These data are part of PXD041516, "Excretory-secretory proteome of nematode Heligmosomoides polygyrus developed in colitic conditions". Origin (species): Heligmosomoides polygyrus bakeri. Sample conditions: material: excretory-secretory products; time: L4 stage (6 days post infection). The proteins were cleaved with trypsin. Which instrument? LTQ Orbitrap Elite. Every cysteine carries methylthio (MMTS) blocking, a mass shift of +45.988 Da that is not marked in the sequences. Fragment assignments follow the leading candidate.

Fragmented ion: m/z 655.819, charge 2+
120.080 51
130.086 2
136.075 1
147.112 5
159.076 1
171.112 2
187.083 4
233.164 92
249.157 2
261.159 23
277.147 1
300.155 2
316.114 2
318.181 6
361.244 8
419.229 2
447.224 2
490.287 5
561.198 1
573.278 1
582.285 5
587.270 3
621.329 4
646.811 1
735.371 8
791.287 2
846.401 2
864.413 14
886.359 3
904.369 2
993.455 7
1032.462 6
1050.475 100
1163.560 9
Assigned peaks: y1+ +K = 147.112, y3+ +TI = 361.244, y4+ +E = 490.287, y5+ +M = 621.329, y6+ +N = 735.371, y7+ +E = 864.413, y8+ +E = 993.455, y9+ +G = 1050.475, y10+ +L = 1163.560, y10++ = 582.285, b2+ +FL = 261.159, b3+ +G = 318.181, b4+ +E = 447.224, y1-NH3+ = 130.086, y7-H2O+ = 846.401, y9-H2O+ = 1032.462, y10-H2O++ = 573.278, a2+ = 233.164, a4+ = 419.229, p-H2O++ = 646.811, int(LG) = 171.112, int(LGE) = 300.155, int(GEE) = 316.114, imm F = 120.080
Best hit: FLGEENMETIK [very strong]
Cleavages seen: 9 of 10; Source protein: F-BAR domain-containing protein (HPBE_LOCUS9834, A0A3P7ZEG5); Location: 616-626; Taxon: Heligmosomoides polygyrus; Observed mass: 1309.623 Da